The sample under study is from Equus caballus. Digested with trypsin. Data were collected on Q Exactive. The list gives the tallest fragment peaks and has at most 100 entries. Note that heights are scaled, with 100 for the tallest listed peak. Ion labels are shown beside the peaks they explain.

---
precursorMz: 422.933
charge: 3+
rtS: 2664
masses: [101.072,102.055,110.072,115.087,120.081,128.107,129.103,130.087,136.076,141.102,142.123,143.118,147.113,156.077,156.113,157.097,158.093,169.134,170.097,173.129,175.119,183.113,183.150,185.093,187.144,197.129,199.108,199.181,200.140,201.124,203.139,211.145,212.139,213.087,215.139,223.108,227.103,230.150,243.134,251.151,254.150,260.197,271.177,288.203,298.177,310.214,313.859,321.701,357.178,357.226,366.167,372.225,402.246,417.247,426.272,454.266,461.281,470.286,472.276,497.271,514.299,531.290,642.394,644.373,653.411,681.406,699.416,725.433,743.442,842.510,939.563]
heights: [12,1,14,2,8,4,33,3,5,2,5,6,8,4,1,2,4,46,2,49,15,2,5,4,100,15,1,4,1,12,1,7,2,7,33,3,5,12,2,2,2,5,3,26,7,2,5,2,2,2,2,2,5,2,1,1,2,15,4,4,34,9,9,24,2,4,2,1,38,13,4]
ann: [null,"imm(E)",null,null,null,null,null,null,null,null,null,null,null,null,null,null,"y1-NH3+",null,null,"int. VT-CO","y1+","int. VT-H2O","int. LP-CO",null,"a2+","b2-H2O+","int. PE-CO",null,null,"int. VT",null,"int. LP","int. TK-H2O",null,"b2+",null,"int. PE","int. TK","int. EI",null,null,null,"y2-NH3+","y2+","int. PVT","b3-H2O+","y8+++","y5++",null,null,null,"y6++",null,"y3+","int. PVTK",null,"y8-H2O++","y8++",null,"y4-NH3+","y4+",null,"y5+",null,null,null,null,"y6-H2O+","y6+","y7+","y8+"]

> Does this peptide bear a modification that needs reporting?
No, none to report.

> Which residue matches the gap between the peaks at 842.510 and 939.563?
They sit 97.053 apart, and that matches proline (P) (residue mass 97.053).

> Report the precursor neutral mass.
First m/z − 1.00728, then × 3: 1265.777 Da.

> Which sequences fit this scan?
TLLPVTKPEIR, probability 99%